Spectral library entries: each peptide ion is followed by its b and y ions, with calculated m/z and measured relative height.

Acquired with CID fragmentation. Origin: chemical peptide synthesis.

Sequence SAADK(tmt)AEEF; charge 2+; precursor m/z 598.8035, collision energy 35
mz[230.114] = 6.00 <b3>
mz[295.129] = 11.00 <y2>
mz[345.140] = 4.00 <b4>
mz[351.703] = 2.00 <b5++>
mz[387.221] = 4.00 <b6++>
mz[424.171] = 7.00 <y3>
mz[426.737] = 1.00 <y5++>
mz[451.743] = 21.00 <b7++>
mz[484.250] = 8.00 <y6++>
mz[495.209] = 11.00 <y4>
mz[516.264] = 100.00 <b8++>
mz[519.769] = 22.00 <y7++>
mz[555.287] = 14.00 <y8++>
mz[702.398] = 23.00 <b5>
mz[773.435] = 26.00 <b6>
mz[852.466] = 6.00 <y5>
mz[902.478] = 56.01 <b7>
mz[967.493] = 8.00 <y6>
mz[1031.521] = 3.00 <b8>
mz[1038.531] = 3.00 <y7>

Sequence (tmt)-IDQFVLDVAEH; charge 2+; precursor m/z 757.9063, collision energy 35
mz[285.119] = 6.00 <y2>
mz[342.172] = 1.00 <y6++>
mz[343.254] = 5.00 <b1>
mz[356.156] = 13.00 <y3>
mz[455.225] = 21.00 <y4>
mz[458.281] = 22.00 <b2>
mz[529.269] = 12.00 <y9++>
mz[570.252] = 10.00 <y5>
mz[586.340] = 14.00 <b3>
mz[683.336] = 14.00 <y6>
mz[733.408] = 33.01 <b4>
mz[782.404] = 3.00 <y7>
mz[832.477] = 42.99 <b5>
mz[929.473] = 4.00 <y8>
mz[945.561] = 28.00 <b6>
mz[1057.531] = 11.00 <y9>
mz[1060.588] = 100.00 <b7>
mz[1159.656] = 46.00 <b8>
mz[1172.558] = 6.00 <y10>
mz[1230.693] = 43.99 <b9>
mz[1359.736] = 99.02 <b10>

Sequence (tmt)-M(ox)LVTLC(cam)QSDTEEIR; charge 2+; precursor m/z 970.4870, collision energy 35
mz[288.203] = 13.00 <y2>
mz[377.206] = 13.00 <b1>
mz[417.246] = 12.00 <y3>
mz[489.230] = 3.00 <y8++>
mz[490.290] = 18.01 <b2>
mz[546.288] = 5.00 <y4>
mz[569.246] = 2.00 <y9++>
mz[589.358] = 25.00 <b3>
mz[625.788] = 2.00 <y10++>
mz[647.336] = 100.00 <y5>
mz[676.312] = 1.00 <y11++>
mz[690.406] = 14.00 <b4>
mz[725.846] = 2.00 <y12++>
mz[762.363] = 10.00 <y6>
mz[782.388] = 64.01 <y13++>
mz[803.490] = 20.00 <b5>
mz[849.395] = 18.99 <y7>
mz[963.521] = 1.00 <b6>
mz[977.453] = 8.00 <y8>
mz[1091.579] = 8.00 <b7>
mz[1137.484] = 36.01 <y9>
mz[1178.611] = 4.00 <b8>
mz[1250.568] = 23.00 <y10>
mz[1293.638] = 37.99 <b9>
mz[1351.616] = 54.98 <y11>
mz[1450.684] = 20.00 <y12>
mz[1523.728] = 5.00 <b11>
mz[1563.768] = 15.00 <y13>
mz[1652.771] = 10.00 <b12>
mz[1765.855] = 6.00 <b13>

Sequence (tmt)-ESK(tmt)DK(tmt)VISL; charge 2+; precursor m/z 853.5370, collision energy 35
mz[359.213] = 4.00 <b1>
mz[446.245] = 1.00 <b2>
mz[459.768] = 10.00 <b4++>
mz[630.918] = 2.00 <y7++>
mz[638.397] = 31.01 <b5++>
mz[674.434] = 64.01 <y8++>
mz[687.932] = 100.00 <b6++>
mz[744.474] = 77.00 <b7++>
mz[787.990] = 31.01 <b8++>
mz[788.544] = 91.99 <y5>
mz[803.503] = 6.00 <b3>
mz[903.571] = 5.00 <y6>
mz[918.530] = 96.00 <b4>
mz[1260.829] = 2.00 <y7>
mz[1347.861] = 7.00 <y8>

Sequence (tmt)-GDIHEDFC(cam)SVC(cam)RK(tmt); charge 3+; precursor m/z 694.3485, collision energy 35
mz[287.192] = 2.00 <b1>
mz[326.684] = 3.00 <b4++>
mz[376.276] = 8.00 <y1>
mz[391.206] = 2.00 <b5++>
mz[396.242] = 2.00 <y4++>
mz[402.219] = 24.00 <b2>
mz[439.758] = 3.00 <y5++>
mz[448.719] = 12.00 <b6++>
mz[515.303] = 9.00 <b3>
mz[519.773] = 2.00 <y6++>
mz[522.253] = 5.00 <b7++>
mz[532.377] = 1.00 <y2>
mz[593.307] = 100.00 <y7++>
mz[602.269] = 5.00 <b8++>
mz[645.785] = 2.00 <b9++>
mz[650.821] = 16.00 <y8++>
mz[652.362] = 10.00 <b4>
mz[715.342] = 6.00 <y9++>
mz[775.334] = 3.00 <b11++>
mz[781.404] = 8.00 <b5>
mz[783.871] = 15.00 <y10++>
mz[840.413] = 37.99 <y11++>
mz[853.385] = 5.00 <b12++>
mz[878.508] = 3.00 <y5>
mz[896.431] = 40.99 <b6>
mz[897.927] = 16.00 <y12++>
mz[1038.539] = 1.00 <y6>
mz[1043.500] = 2.00 <b7>
mz[1185.607] = 3.00 <y7>
mz[1300.634] = 1.00 <y8>

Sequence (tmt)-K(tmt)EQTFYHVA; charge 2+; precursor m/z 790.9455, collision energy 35
mz[326.182] = 2.00 <y3>
mz[546.826] = 6.00 <b5++>
mz[587.428] = 1.00 <b1>
mz[628.358] = 21.00 <b6++>
mz[696.887] = 100.00 <b7++>
mz[716.471] = 3.00 <b2>
mz[737.362] = 8.00 <y6>
mz[746.422] = 60.01 <b8++>
mz[844.529] = 1.00 <b3>
mz[945.577] = 2.00 <b4>
mz[1092.645] = 4.00 <b5>
mz[1255.709] = 10.00 <b6>

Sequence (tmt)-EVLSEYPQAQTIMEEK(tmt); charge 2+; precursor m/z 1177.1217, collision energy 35
mz[359.213] = 9.00 <b1>
mz[376.276] = 6.00 <y1>
mz[458.281] = 17.00 <b2>
mz[505.318] = 8.00 <y2>
mz[571.365] = 20.00 <b3>
mz[634.361] = 8.00 <y3>
mz[658.397] = 16.00 <b4>
mz[765.401] = 20.00 <y4>
mz[783.905] = 1.00 <y11++>
mz[787.440] = 60.99 <b5>
mz[878.485] = 9.00 <y5>
mz[950.503] = 66.02 <b6>
mz[979.533] = 16.00 <y6>
mz[1047.556] = 3.00 <b7>
mz[1107.592] = 10.00 <y7>
mz[1178.629] = 2.00 <y8>
mz[1246.652] = 8.00 <b9>
mz[1306.687] = 4.00 <y9>
mz[1374.710] = 7.00 <b10>
mz[1403.740] = 100.00 <y10>
mz[1475.758] = 3.00 <b11>
mz[1566.803] = 29.00 <y11>
mz[1588.842] = 5.00 <b12>
mz[1695.846] = 7.00 <y12>
mz[1719.882] = 3.00 <b13>
mz[1782.878] = 14.00 <y13>
mz[1848.925] = 3.00 <b14>
mz[1895.962] = 6.00 <y14>
mz[1977.968] = 4.00 <b15>
mz[1995.031] = 3.00 <y15>

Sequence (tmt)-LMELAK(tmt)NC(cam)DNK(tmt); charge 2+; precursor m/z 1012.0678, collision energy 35
mz[343.254] = 6.00 <b1>
mz[376.276] = 6.00 <y1>
mz[474.295] = 7.00 <b2>
mz[490.319] = 58.98 <y2>
mz[603.337] = 25.00 <b3>
mz[605.346] = 2.00 <y3>
mz[618.842] = 4.00 <y6++>
mz[654.361] = 6.00 <y7++>
mz[709.899] = 2.00 <b8++>
mz[710.903] = 14.00 <y8++>
mz[716.421] = 16.00 <b4>
mz[765.376] = 10.00 <y4>
mz[767.412] = 35.01 <b9++>
mz[775.424] = 7.00 <y9++>
mz[787.459] = 12.00 <b5>
mz[824.434] = 8.00 <b10++>
mz[840.944] = 16.00 <y10++>
mz[879.419] = 22.00 <y5>
mz[1144.716] = 22.00 <b6>
mz[1236.677] = 18.99 <y6>
mz[1258.759] = 12.00 <b7>
mz[1307.714] = 20.00 <y7>
mz[1418.790] = 4.00 <b8>
mz[1420.798] = 18.01 <y8>
mz[1533.817] = 100.00 <b9>
mz[1549.841] = 6.00 <y9>
mz[1647.860] = 8.00 <b10>
mz[1680.881] = 7.00 <y10>

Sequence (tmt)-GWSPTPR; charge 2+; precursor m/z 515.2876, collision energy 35
mz[175.119] = 16.00 <y1>
mz[272.172] = 20.00 <y2>
mz[287.192] = 16.00 <b1>
mz[372.195] = 1.00 <y6++>
mz[373.219] = 4.00 <y3>
mz[470.272] = 17.00 <y4>
mz[473.271] = 22.00 <b2>
mz[557.304] = 20.00 <y5>
mz[560.303] = 38.99 <b3>
mz[657.356] = 7.00 <b4>
mz[743.383] = 13.00 <y6>
mz[758.403] = 100.00 <b5>
mz[855.456] = 10.00 <b6>

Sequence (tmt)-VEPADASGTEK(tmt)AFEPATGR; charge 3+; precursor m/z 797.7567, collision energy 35
mz[329.239] = 20.87 <b1>
mz[333.188] = 2.20 <y3>
mz[458.281] = 60.45 <b2>
mz[501.278] = 98.88 <y5>
mz[555.334] = 1.10 <b3>
mz[603.346] = 27.47 <y9++>
mz[626.371] = 5.49 <b4>
mz[630.321] = 7.69 <y6>
mz[667.867] = 6.59 <y10++>
mz[718.391] = 7.69 <y11++>
mz[741.398] = 100.00 <b5>
mz[746.901] = 8.79 <y12++>
mz[772.422] = 19.78 <b11++>
mz[777.389] = 26.37 <y7>
mz[790.418] = 2.20 <y13++>
mz[807.941] = 13.18 <b12++>
mz[812.435] = 5.49 <b6>
mz[825.936] = 100.00 <y14++>
mz[848.426] = 15.38 <y8>
mz[881.475] = 16.48 <b13++>
mz[883.450] = 7.69 <y15++>
mz[899.467] = 4.39 <b7>
mz[918.968] = 3.30 <y16++>
mz[945.996] = 86.82 <b14++>
mz[956.489] = 3.30 <b8>
mz[967.495] = 65.92 <y17++>
mz[994.522] = 2.20 <b15++>
mz[1030.041] = 4.39 <b16++>
mz[1032.016] = 42.85 <y18++>
mz[1057.536] = 3.30 <b9>
mz[1080.565] = 2.20 <b17++>
mz[1109.076] = 25.27 <b18++>
mz[1186.579] = 8.79 <b10>
mz[1205.684] = 3.30 <y9>
mz[1334.727] = 1.10 <y10>
mz[1435.774] = 2.20 <y11>
mz[1492.796] = 2.20 <y12>
mz[1650.865] = 2.20 <y14>

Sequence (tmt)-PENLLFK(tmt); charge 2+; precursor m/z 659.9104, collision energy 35
mz[327.223] = 1.00 <b1>
mz[375.260] = 5.00 <y4++>
mz[376.276] = 81.98 <y1>
mz[432.281] = 3.00 <y5++>
mz[456.266] = 77.98 <b2>
mz[496.803] = 9.00 <y6++>
mz[523.344] = 73.00 <y2>
mz[570.308] = 74.02 <b3>
mz[636.428] = 100.00 <y3>
mz[683.393] = 66.99 <b4>
mz[749.512] = 34.01 <y4>
mz[796.477] = 60.01 <b5>
mz[863.555] = 64.99 <y5>
mz[943.545] = 35.01 <b6>
mz[992.598] = 9.00 <y6>